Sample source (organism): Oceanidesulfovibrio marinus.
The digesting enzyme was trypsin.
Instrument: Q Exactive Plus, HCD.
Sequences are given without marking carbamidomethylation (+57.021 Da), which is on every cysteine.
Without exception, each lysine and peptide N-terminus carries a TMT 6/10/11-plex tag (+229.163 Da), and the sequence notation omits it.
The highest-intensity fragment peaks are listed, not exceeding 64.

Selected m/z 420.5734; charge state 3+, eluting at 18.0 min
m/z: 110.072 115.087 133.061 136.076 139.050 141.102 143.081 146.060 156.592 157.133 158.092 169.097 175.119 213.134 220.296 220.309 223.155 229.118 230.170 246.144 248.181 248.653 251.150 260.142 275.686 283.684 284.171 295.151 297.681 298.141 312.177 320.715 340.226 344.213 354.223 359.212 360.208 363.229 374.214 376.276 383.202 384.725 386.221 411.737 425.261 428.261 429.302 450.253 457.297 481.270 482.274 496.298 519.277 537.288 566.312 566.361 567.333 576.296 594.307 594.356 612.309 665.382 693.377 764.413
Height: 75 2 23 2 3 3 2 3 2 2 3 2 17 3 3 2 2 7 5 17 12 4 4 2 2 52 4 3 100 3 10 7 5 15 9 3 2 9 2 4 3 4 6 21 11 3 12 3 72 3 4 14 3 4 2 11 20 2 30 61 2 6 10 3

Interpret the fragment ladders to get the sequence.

Precursor record: m/z 420.5734 | charge 3+ | neutral mass 1258.698 Da.

y-ion series, C-terminus onward, starting at 19.018 (water plus a proton):
y1 175.119: +156.101 = R
y2 312.177: +137.058 = H
y3 425.261: +113.084 = L/I
y4 496.298: +71.037 = A
y5 567.333: +71.035 = A
Subtract the last y ion from the whole peptide (MH+): 692.37 = a gap (residues unknown)

b ladder, starting at 1.007 for a proton, read from the N-terminus:
b2 450.253: +449.246 = a gap (could be G + Y, after taking off the terminal +229.16, in either order)
b3 537.288: +87.035 = S
b4 594.307: +57.019 = G
b5 693.377: +99.070 = V
b6 764.413: +71.036 = A

Partial sequence: [449.246]SGVAALHR. L = Leu or Ile.

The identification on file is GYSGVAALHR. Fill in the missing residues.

The gap of 449.246 is (+229.16)-GY, calculated 449.248.
Total: 1258.699 Da calculated, 1258.698 Da from the precursor.

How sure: 0.99
Interpreted peaks:
imm H 110.07
imm Y 136.08
y2++ 156.59
y1-NH3 158.09
y1 175.12
y3++ 213.13
intact tag 230.17
y4++ 248.65
y5++ 284.17
y2-NH3 295.15
y2 312.18
y3 425.26
b2 450.25
y4 496.30
b3-H2O 519.28
b3 537.29
a4 566.31
y5 567.33
b4-H2O 576.30
b4 594.31
a5 665.38
b5 693.38
b6 764.41